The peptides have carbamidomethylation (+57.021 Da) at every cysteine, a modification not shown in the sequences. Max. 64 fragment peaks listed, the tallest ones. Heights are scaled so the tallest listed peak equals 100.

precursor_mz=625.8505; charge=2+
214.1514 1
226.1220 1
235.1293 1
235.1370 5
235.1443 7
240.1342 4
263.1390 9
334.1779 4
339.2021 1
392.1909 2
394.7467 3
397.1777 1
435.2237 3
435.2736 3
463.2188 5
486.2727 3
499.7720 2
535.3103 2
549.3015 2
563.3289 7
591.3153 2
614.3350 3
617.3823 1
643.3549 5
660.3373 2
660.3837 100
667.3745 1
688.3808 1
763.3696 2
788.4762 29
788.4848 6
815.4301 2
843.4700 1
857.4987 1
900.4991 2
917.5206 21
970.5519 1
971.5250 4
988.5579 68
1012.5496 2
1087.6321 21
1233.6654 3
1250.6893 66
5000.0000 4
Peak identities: a2 at 235.1443, b2 at 263.1390, b3 at 334.1779, internal-PQI at 339.2021, y6++ at 394.7467, a4 at 435.2237, y3 at 435.2736, b4 at 463.2188, y8-NH3++ at 486.2727, y9-H2O++ at 535.3103, y4 at 563.3289, b5 at 591.3153, y5-NH3 at 643.3549, y5 at 660.3837, y6 at 788.4762, y7-NH3 at 900.4991, y7 at 917.5206, y8-H2O at 970.5519, y8-NH3 at 971.5250, y8 at 988.5579, y9 at 1087.6321, parent at 1250.6893
Candidate: YVAEKPQIFR [99%]
Molecular formula: C59H91N15O15
Mass error: +3.6 ppm
Share of listed intensity explained: 88%
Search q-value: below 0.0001
Measured neutral mass: 1249.686 Da

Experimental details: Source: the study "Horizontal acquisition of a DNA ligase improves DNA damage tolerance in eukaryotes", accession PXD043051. Origin (species): Adineta vaga. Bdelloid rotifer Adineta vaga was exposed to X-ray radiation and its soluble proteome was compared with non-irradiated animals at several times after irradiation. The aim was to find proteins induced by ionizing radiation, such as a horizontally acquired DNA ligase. The sample: material: whole animal soluble protein extract. Enzyme: trypsin. Instrument | timsTOF Pro.